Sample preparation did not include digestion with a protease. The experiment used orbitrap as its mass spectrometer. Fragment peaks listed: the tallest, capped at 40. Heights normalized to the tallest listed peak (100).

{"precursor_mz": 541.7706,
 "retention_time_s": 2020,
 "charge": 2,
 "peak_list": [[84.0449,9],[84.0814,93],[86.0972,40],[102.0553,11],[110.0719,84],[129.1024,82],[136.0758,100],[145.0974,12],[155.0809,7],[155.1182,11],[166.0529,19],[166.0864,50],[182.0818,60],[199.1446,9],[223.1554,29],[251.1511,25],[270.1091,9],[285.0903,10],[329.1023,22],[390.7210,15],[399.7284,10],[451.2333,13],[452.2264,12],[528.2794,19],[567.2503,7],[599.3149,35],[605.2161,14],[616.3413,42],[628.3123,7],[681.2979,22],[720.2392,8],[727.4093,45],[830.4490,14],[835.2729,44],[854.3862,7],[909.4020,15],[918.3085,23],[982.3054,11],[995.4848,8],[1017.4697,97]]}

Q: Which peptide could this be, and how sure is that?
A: RLEEAKACY - confident

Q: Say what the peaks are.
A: immonium Y (136.0758), immonium K-NH3 (84.0814), y1 (182.0818), b6 (727.4093), immonium L/I (86.0972), b5 (599.3149), b4 (528.2794), b7-H2O^2 (390.7210), y8-NH3 (909.4020), b8^2 (451.2333), immonium E (102.0553), b7^2 (399.7284), y2 (285.0903), immonium E-H2O (84.0449)

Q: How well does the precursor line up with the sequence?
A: Against the calculated m/z of 541.7686, the error is +3.7 ppm.

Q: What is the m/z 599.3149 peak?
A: m/z 599.3149: b5, the first 5 residues (RLEEA), charge 1+.